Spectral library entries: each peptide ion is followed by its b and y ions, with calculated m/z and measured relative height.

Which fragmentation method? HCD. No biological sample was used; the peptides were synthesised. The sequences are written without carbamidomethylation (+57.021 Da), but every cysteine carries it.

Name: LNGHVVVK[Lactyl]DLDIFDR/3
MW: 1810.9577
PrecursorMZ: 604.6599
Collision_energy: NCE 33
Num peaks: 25
175.119 42 y1
228.134 6 b2
275.653 2 y4²⁺
290.146 8 y2
389.708 1 y6²⁺
422.215 17 b4
437.214 44 y3
460.272 2 b8²⁺
517.785 9 b9²⁺
521.283 35 b5
547.280 2 y8²⁺
550.298 65 y4
620.352 53 b6
665.325 100 y5
719.420 50 b7
778.409 37 y6
893.436 61 y7
919.536 10 b8
1034.563 30 b9
1093.552 14 y8
1147.647 1 b10
1192.621 4 y9
1262.674 5 b11
1291.689 5 y10
1390.758 2 y11

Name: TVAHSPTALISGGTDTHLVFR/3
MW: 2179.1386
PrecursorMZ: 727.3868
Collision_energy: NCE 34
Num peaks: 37
175.119 19 y1
201.123 13 b2
272.160 3 b3
322.187 15 y2
336.203 6 y5²⁺
383.198 8 b8²⁺
386.727 7 y6²⁺
409.219 12 b4
421.256 14 y3
439.740 8 b9²⁺
494.764 3 y8²⁺
496.251 23 b5
523.275 5 y9²⁺
534.340 16 y4
551.786 8 y10²⁺
595.302 14 y11²⁺
651.844 4 y12²⁺
671.399 10 y5
694.352 4 b7
765.389 39 b8
772.446 25 y6
842.954 6 y16²⁺
878.473 50 b9
880.452 4 b18²⁺
886.471 5 y17²⁺
887.473 14 y7
988.521 7 y8
990.518 2 y19²⁺
991.557 7 b10
1045.542 16 y9
1102.564 43 y10
1135.611 2 b12
1189.596 100 y11
1192.632 2 b13
1302.680 23 y12
1408.707 2 b15
1415.764 6 y13

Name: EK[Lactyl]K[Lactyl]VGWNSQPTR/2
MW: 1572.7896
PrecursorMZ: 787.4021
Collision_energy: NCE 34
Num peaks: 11
175.119 20 y1
330.166 12 b2
373.219 28 y3
501.278 5 y4
530.282 18 b3
588.310 9 y5
702.353 18 y6
888.432 16 y7
945.454 100 y8
1044.522 58 y9
1244.638 31 y10